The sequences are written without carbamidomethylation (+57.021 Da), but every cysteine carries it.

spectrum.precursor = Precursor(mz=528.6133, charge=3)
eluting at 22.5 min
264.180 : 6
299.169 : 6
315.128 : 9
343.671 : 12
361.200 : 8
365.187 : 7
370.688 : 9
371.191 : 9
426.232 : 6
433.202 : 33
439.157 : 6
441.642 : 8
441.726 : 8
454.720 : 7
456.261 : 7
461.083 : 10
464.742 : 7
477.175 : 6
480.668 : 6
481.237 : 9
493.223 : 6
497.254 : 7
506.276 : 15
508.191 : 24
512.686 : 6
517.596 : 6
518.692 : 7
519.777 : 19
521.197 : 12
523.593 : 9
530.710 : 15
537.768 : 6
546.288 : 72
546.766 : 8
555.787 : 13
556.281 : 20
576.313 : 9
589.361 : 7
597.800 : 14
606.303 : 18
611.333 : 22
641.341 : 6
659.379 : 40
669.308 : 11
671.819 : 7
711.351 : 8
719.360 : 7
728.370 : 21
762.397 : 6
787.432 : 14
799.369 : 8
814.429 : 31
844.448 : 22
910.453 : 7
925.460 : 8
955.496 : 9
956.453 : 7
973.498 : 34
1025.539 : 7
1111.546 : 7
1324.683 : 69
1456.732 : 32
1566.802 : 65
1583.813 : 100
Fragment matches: y3 = 433.202; y4 = 546.288; y5 = 659.379; y6 = 787.432; y7 = 844.448; y8 = 973.498; y9^2 = 555.787; y10^2 = 606.303; y11 = 1324.683; y12^2 = 728.370; b5 = 611.333; b6^2 = 370.688; b8 = 925.460; b9^2 = 519.777; b10^2 = 576.313; y8-H2O = 955.496; y8-NH3 = 956.453; y9-H2O^2 = 546.766; y10-NH3^2 = 597.800; y12-H2O^2 = 719.360; b4-H2O = 456.261; b8-NH3^2 = 454.720; precursor = 1583.813; internal GQI = 299.169; internal EGQ = 315.128; internal LTHE = 481.237
Peptide call: KMLTHEGQIIEER 0.99
Chemical formula: C67H114N20O22S
Theoretical neutral mass: 1582.8137 Da
Mass error: +2.7 ppm
Matched intensity: 57%
Backbone bonds with an ion: 10 of 12
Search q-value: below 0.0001
Protein: Nicotinate-nucleotide adenylyltransferase (SAMN05444388_105187, A0A1M5P0B1)
Position in protein: 91-103
Taxon: Flavobacterium johnsoniae
Measured neutral mass: 1582.818 Da

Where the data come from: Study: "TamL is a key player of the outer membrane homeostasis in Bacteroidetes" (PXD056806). The sample was prepared from Flavobacterium johnsoniae. Recorded for this sample: medium: CYE medium. The digest was prepared with trypsin. These spectra were measured on timsTOF Pro.